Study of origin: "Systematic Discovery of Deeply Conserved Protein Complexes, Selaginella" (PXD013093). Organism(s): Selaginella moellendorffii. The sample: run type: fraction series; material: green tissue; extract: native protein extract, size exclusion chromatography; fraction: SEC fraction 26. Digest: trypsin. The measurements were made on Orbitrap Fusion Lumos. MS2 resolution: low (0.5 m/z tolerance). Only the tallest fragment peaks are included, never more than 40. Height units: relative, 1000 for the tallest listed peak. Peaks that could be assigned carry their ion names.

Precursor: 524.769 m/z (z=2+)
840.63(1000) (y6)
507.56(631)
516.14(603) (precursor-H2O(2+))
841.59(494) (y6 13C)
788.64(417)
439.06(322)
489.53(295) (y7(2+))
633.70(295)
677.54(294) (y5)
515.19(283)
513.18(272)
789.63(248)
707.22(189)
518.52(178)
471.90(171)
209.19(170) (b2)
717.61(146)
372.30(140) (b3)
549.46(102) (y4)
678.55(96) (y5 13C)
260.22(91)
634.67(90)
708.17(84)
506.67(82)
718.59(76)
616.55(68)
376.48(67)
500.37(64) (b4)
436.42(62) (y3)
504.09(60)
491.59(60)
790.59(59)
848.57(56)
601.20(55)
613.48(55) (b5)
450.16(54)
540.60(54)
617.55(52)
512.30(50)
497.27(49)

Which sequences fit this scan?
AHYQLNFR
Reliability: confident